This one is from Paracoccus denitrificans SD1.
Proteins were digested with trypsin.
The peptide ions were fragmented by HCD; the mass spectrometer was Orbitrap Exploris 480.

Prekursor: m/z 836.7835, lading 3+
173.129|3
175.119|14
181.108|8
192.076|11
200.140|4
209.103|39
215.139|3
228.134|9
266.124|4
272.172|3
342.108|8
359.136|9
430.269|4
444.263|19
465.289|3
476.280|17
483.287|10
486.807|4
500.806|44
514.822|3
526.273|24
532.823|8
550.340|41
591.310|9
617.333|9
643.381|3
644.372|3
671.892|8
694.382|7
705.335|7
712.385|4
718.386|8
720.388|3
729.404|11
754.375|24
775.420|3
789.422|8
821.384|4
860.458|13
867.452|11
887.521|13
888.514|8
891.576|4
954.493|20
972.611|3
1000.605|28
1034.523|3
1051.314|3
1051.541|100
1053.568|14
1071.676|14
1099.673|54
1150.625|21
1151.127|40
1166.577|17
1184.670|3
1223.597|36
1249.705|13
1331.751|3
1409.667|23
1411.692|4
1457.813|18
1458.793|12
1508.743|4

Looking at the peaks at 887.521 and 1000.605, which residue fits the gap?
A residue mass of 113.084, that of leucine or isoleucine (L/I), matches the observed gap of 113.084.

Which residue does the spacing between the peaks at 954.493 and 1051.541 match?
The two peaks differ by 97.048; this matches proline (P), residue mass 97.053.

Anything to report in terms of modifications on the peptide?
No, none to report.

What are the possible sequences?
AHGAIRPALLVWGDPSLYDSTLR
Match confidence: near certain, 99%

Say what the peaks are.
y1 +R = 175.119, y4 +STL = 476.280, y5 +D = 591.310, y6 +Y = 754.375, y7 +L = 867.452, y8 +S = 954.493, y9 +P = 1051.541, y9^2 = 526.273, y10 +D = 1166.577, y11 +G = 1223.597, y12 +W = 1409.667, y12^2 = 705.335, y13 +V = 1508.743, y21^2 = 1150.625, b2 +AH = 209.103, b3 +G = 266.124, b9 = 887.521, b9^2 = 444.263, b10 +L = 1000.605, b10^2 = 500.806, b11 +V = 1099.673, b11^2 = 550.340, b12^2 +W = 643.381, b13^2 +G = 671.892, b14 +D = 1457.813, b14^2 = 729.404, y9-NH3 = 1034.523, a2 = 181.108, a10 = 972.611, a11 = 1071.676, internal TL = 215.139, internal WGD = 359.136, y21^2 M+1 = 1151.127

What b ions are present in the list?
b2, b3, b9, b10, b11, b12, b13 and b14.

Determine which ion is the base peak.
The ion observed at m/z 1051.541 is y9. It represents the last 9 residues (PSLYDSTLR), charge 1+.